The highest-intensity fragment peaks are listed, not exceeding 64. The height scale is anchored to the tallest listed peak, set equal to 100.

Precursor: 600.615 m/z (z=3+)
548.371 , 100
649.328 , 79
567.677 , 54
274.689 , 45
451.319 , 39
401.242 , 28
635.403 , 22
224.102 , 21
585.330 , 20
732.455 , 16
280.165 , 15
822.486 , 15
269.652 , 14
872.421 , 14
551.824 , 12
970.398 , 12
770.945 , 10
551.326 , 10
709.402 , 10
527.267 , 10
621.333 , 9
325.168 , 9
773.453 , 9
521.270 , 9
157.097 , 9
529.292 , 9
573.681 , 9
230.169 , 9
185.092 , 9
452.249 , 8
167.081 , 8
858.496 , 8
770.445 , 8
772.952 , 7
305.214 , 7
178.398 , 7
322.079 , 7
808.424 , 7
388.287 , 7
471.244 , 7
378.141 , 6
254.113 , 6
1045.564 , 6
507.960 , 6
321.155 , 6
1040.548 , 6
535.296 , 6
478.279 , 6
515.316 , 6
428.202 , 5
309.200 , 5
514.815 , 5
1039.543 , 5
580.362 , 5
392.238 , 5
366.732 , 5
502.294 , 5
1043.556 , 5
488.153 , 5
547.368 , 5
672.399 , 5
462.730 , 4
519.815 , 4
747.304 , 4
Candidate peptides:
* [+304.2071]-M[+15.9949]S[+79.9663]QPGS[+79.9663]PSPK[+304.2071] - 0.99
Cleavages seen: 6 of 9
Species: Homo sapiens
Residues the ladder does not order: S2-Q3, P4-S6
Peak identities:
int. PS-CO 157.10
int. PS-H2O 167.08
int. PS 185.09
y2 2+ 274.69
cleaved tag 305.21
y3-H2O 2+ 309.20
int. PGS[+79.9663] 322.08
y4 2+ 366.73
y5-H3PO4 2+ 401.24
y1 451.32
b1 452.25
y7-H3PO4 2+ 478.28
b2-H3PO4 521.27
y7 2+ 527.27
y2 548.37
y3 635.40
b3-H3PO4 649.33
y4 732.46
b3 747.30
y6-H3PO4 858.50
b6-H3PO4 970.40

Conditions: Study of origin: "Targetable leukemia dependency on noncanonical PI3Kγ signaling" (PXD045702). Biological source: Homo sapiens. Experimental condition: extract: phosphopeptide enrichment (Fe-NTA). Digestion was done with trypsin. Mass spectrometer Orbitrap Fusion Lumos, fragmentation HCD.